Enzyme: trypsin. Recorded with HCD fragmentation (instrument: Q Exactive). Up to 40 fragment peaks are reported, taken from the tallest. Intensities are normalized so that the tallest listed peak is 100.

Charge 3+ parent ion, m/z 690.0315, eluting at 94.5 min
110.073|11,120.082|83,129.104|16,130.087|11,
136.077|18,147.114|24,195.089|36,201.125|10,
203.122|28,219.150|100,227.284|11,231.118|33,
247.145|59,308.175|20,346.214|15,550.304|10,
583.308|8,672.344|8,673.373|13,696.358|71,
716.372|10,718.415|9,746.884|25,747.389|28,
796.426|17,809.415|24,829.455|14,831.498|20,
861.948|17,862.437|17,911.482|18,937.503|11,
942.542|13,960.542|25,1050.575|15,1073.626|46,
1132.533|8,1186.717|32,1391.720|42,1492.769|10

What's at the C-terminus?
It is lysine (K).

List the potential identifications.
1) FVVMVTPEDLKAN[+0.9840]AEYIK (90%)

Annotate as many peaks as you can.
120.08 (Imm-F), 129.10 (y1-H2O), 130.09 (y1-NH3), 136.08 (Imm-Y), 147.11 (y1), 201.13 (int VT), 203.12 (int VM-CO), 219.15 (a2), 231.12 (int VM), 247.15 (b2), 346.21 (b3), 583.31 (y10^2), 696.36 (y12^2), 746.88 (y13^2), 747.39 (y13^2+i), 796.43 (y14^2), 809.42 (y7), 861.95 (y15^2), 911.48 (y16^2), 937.50 (y8), 1050.58 (y9), 1391.72 (y12), 1492.77 (y13)

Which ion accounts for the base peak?
Identity of m/z 219.150: a2 - the first 2 residues (FV), charge 1+, minus CO.

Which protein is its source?
Acetyl-CoA carboxylase 1 (ACACA, Q13085), residues 153 to 170; the same sequence is also encoded elsewhere (other genes: 1).

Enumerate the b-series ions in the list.
b2 and b3.

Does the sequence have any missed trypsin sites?
1 in total, after K11.